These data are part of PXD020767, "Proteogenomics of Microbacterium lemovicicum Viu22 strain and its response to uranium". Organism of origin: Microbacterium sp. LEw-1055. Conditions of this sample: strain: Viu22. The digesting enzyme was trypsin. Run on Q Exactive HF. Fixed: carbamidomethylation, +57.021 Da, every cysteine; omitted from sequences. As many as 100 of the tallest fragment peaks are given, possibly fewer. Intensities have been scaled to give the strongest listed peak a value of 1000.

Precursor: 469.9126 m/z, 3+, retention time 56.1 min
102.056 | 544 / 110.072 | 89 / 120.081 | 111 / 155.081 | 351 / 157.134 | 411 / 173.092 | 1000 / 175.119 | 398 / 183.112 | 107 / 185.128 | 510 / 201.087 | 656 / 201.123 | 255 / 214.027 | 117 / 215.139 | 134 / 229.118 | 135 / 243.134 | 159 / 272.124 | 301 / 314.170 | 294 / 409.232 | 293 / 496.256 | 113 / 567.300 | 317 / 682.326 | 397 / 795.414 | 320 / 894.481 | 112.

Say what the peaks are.
102.056 (Imm-E), 110.072 (Imm-H), 157.134 (int(AL-CO)), 173.092 (a2), 175.119 (y1), 185.128 (int(AL)), 201.087 (b2), 201.123 (int(EV-CO)), 215.139 (int(LE-CO)), 229.118 (int(EV)), 243.134 (int(LE)), 272.124 (b3), 314.170 (int(EAL)), 409.232 (y3), 567.300 (y5), 682.326 (y6), 795.414 (y7), 894.481 (y8)

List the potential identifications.
AEALEVLDASPHR
ID confidence: 0.99
Competing matches: nothing close

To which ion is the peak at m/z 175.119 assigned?
At m/z 175.119: y1, corresponding to the last residue (R), charge 1+.

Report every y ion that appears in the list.
y1, y3, y5, y6, y7 and y8.